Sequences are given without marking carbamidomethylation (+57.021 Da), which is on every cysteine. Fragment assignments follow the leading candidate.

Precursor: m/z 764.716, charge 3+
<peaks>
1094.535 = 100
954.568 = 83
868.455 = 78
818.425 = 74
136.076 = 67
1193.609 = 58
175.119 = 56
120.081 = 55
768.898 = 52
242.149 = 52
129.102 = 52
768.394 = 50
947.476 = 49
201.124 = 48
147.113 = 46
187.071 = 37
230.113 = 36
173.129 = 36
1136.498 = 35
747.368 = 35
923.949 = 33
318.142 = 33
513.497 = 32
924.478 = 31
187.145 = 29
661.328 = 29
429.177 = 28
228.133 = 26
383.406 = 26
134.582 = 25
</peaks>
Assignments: imm F 120.08, y1-18 129.10, y1 147.11, int TV-28 173.13, b2 187.07, int TV 201.12, int QV 228.13, y4-17^2+ 230.11, int IQ 242.15, b4 429.18, y11^2+ 661.33, y13^2+ 768.39, y13^2+ isotope 768.90, y7 818.43, y15^2+ 868.46, y8 947.48, y9 1094.54, y10 1193.61
Top hit: ADNQQTVTIQVFEGERPMTK (very high)
Modified residues: none
Molecular formula: C97H158N28O34S
Monoisotopic mass: 2291.1216 Da
Explained intensity: 65%
Cleavages seen: 10 of 19
Neutral mass: 2291.126 Da
Specificity: one end was not made by the enzyme

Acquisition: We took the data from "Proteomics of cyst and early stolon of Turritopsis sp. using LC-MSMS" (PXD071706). Conditions of this sample: organism: Turritopsis sp; material: cyst; treatment: mechanical injury. The protease used was trypsin. For these measurements the instrument was LTQ Orbitrap and fragmentation was done by HCD.